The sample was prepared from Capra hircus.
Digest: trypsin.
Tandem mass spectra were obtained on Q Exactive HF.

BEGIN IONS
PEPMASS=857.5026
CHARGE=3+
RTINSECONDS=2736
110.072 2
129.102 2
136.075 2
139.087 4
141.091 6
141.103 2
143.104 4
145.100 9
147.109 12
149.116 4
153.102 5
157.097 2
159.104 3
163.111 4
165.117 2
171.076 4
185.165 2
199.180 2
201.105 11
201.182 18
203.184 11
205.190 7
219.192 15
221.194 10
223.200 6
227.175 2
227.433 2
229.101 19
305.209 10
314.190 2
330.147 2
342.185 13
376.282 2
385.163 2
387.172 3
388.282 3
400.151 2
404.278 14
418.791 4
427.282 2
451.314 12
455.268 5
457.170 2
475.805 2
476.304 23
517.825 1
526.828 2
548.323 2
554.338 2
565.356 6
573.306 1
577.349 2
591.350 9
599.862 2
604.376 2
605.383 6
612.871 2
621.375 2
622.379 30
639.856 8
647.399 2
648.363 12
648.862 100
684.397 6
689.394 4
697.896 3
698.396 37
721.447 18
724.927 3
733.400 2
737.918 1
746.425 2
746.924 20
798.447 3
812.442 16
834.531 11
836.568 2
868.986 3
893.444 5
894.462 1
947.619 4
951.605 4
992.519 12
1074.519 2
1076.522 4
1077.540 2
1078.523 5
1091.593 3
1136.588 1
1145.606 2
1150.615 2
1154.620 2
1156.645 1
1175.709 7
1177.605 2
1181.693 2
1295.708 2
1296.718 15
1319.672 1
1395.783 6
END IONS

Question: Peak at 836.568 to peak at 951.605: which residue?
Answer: The separation is 115.037, consistent with aspartate (D) at residue mass 115.027.

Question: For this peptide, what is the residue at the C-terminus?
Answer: That is lysine (K).

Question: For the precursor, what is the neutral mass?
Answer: The calculation (m/z − 1.00728) × 3 returns 2569.486 Da.

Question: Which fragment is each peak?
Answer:
mz,ion
451.31,y1+ +K[+304.2054]
565.36,y2+ +N
622.38,y3+ +G
721.45,y4+ +V
834.53,y5+ +L
947.62,y6+ +I
1175.71,y8+ +PM
404.28,b1+ +[+304.2054]-V
836.57,b2+ +K[+304.2054]
418.79,b2++
951.61,b3+ +D
476.30,b3++
526.83,b4++ +T
1181.69,b5+ +E
591.35,b5++
1296.72,b6+ +D
648.86,b6++
1395.78,b7+ +V
698.40,b7++
746.92,b8++ +P
812.44,b9++ +M
868.99,b10++ +I
517.83,b4-H2O++
639.86,b6-H2O++
689.39,b7-H2O++
737.92,b8-H2O++
376.28,a1+
129.10,internal-VG-CO
157.10,internal-VG
199.18,internal-IL-CO
201.11,internal-PM-CO
227.18,internal-IL
229.10,internal-PM
342.19,internal-PMI
455.27,internal-PMIL
305.21,tag ion

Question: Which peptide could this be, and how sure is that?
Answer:
1) [+304.2054]-VK[+304.2054]DTEDVPMILVGNK[+304.2054] [0.99]

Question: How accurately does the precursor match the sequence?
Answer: We calculate m/z 857.5045, so the error is -2.2 ppm.